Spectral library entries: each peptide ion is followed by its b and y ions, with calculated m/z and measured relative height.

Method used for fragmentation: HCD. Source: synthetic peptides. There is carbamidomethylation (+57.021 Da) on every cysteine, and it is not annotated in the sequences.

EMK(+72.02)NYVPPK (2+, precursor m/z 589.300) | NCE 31
147.113/13 "y_1"; 244.166/24 "y_2"; 261.090/1 "b_2"
341.218/100 "y_3"; 440.287/4 "y_4"; 461.206/6 "b_3"
524.778/1 "y_8 2+"; 575.249/1 "b_4"; 603.350/1 "y_5"
717.393/6 "y_6"; 738.313/3 "b_5"; 837.381/1 "b_6"
917.509/5 "y_7"; 934.434/1 "b_7"

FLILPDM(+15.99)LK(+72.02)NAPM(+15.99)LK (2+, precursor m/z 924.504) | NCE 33
147.113/4 "y_1"; 260.197/3 "y_2"; 261.160/100 "b_2"
374.244/37 "b_3"; 407.232/2 "y_3"; 487.328/1 "b_4"
504.285/23 "y_4"; 575.322/7 "y_5"; 681.344/17 "y_11 2+"
689.365/12 "y_6"; 737.886/4 "y_12 2+"; 889.481/6 "y_7"
1002.565/3 "y_8"; 1149.601/3 "y_9"; 1264.628/3 "y_10"
1361.680/20 "y_11"; 1474.764/4 "y_12"; 1587.849/1 "y_13"

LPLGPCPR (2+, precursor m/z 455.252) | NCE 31
175.119/22 "y_1"; 211.144/36 "b_2"; 272.172/10 "y_2"
293.642/5 "y_5 2+"; 324.228/5 "b_3"; 350.184/5 "y_6 2+"
381.250/6 "b_4"; 398.710/100 "y_7 2+"; 432.202/3 "y_3"
529.255/18 "y_4"; 586.277/92 "y_5"; 638.333/3 "b_6"
699.361/74 "y_6"; 796.413/25 "y_7"

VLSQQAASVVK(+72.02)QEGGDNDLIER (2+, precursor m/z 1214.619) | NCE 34
175.119/65 "y_1"; 213.160/41 "b_2"; 300.192/11 "b_3"
304.162/29 "y_2"; 417.246/24 "y_3"; 428.250/23 "b_4"
530.330/100 "y_4"; 556.309/8 "b_5"; 645.357/17 "y_5"
698.383/6 "b_7"; 759.400/98 "y_6"; 874.427/9 "y_7"
931.448/18 "y_8"; 988.469/78 "y_9"; 1117.512/42 "y_10"
1245.571/42 "y_11"; 1445.687/85 "y_12"; 1544.755/72 "y_13"
1643.823/20 "y_14"; 1730.856/50 "y_15"; 1801.893/33 "y_16"
1872.930/18 "y_17"

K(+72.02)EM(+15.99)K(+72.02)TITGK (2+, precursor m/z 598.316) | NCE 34
147.113/23 "y_1"; 204.134/73 "y_2"; 305.182/100 "y_3"
330.166/43 "b_2"; 339.162/1 "b_4 2+"; 389.686/2 "b_5 2+"
418.266/28 "y_4"; 433.736/6 "y_7 2+"; 446.228/1 "b_6 2+"
477.201/28 "b_3"; 496.752/2 "b_7 2+"; 519.314/34 "y_5"
525.263/1 "b_8 2+"; 677.317/10 "b_4"; 719.430/34 "y_6"
778.365/11 "b_5"; 866.465/59 "y_7"; 891.449/4 "b_6"
992.497/2 "b_7"; 995.508/36 "y_8"; 1049.518/1 "b_8"

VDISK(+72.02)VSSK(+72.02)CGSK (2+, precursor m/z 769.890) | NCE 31
147.113/100 "y_1"; 215.103/39 "b_2"; 234.145/11 "y_2"
291.166/15 "y_3"; 369.676/6 "y_6 2+"; 415.219/28 "b_4"
451.197/12 "y_4"; 615.335/15 "b_5"; 651.313/1 "y_5"
653.321/1 "b_11 2+"; 662.842/1 "y_11 2+"; 714.403/1 "b_6"
825.377/1 "y_7"; 924.445/1 "y_8"

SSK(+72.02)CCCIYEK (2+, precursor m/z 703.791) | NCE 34
147.113/83 "y_1"; 175.071/14 "b_2"; 276.155/55 "y_2"
375.187/49 "b_3"; 439.219/100 "y_3"; 552.303/27 "y_4"